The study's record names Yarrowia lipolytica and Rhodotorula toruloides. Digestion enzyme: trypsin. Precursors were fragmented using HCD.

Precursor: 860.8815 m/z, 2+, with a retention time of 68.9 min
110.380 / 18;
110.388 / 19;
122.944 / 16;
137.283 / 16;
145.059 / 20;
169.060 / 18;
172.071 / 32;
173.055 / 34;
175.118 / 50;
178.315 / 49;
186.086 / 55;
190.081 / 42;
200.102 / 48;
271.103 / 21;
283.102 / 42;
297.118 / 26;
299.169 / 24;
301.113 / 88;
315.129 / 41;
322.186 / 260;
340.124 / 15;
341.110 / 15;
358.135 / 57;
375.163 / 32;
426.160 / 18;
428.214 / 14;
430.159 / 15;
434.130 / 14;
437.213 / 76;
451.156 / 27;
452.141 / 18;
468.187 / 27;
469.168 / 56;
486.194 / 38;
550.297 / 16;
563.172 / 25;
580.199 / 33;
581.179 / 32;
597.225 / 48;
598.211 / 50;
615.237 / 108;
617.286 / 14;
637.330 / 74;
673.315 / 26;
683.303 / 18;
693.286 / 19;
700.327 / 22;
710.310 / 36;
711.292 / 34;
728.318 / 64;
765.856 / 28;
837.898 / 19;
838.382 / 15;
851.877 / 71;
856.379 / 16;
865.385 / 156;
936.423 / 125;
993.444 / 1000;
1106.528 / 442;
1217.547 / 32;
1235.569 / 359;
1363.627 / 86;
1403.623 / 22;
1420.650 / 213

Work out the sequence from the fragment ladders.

Precursor neutral mass is 1719.748 Da (m/z 860.8815, charge state 2+).

Take water plus a proton (19.018) as the start and read the y series from the C-terminus:
y1 175.118: +156.100 = R
y2 322.186: +147.068 = F
y3 437.213: +115.027 = D
y4 550.297: +113.084 = L/I
y5 637.330: +87.033 = S
y6 865.385: +228.055 = C(+125.05)
y7 936.423: +71.038 = A
y8 993.444: +57.021 = G
y9 1106.528: +113.084 = L/I
y10 1235.569: +129.041 = E
y11 1363.627: +128.058 = Q
y12 1420.650: +57.023 = G
From the last y ion to the intact peptide (MH+): 300.11 = maybe H + Y, or N + W; order not shown

b series, N-terminal residue first, counted from a proton (1.007):
b2 173.055: +172.048 = maybe D + G; order not shown
b3 301.113: +128.058 = Q
b4 358.135: +57.022 = G
b5 486.194: +128.059 = Q
b6 615.237: +129.043 = E
b7 728.318: +113.081 = L/I
b ion 856.379: +128.061 = maybe Q, or A + G; order not shown

These singly charged ions give only part of the sequence: (172.048 Da)QGQELGAC[+125.0477]SLDFR. Mass does not tell L from I, so L stands for either.

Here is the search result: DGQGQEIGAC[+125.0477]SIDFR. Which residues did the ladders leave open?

The gap of 172.048 is DG, calculated 172.048.
The peptide's calculated mass is 1719.752 Da.

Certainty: 99%
Identified fragments: 993.444: y8 | 1106.528: y9 | 1235.569: y10 | 322.186: y2 | 1420.650: y12 | 865.385: y6 | 936.423: y7 | 615.237: b6 | 301.113: b3 | 1363.627: y11 | 437.213: y3 | 637.330: y5 | 851.877: p-H2O++ | 728.318: b7 | 358.135: b4 | 469.168: b5-NH3 | 186.086: int GQ | 175.118: y1 | 598.211: b6-NH3 | 597.225: b6-H2O | 283.102: b3-H2O | 315.129: int GQE | 486.194: b5 | 710.310: b7-H2O | 173.055: b2 | 711.292: b7-NH3 | 765.856: y13-H2O++ | 468.187: b5-H2O | 297.118: int GQE-H2O | 673.315: y11-H2O++ | 1403.623: y12-NH3 | 700.327: a7 | 145.059: a2 | 550.297: y4 | 856.379: b9 | 341.110: b4-NH3 | 340.124: b4-H2O | 428.214: int GQEI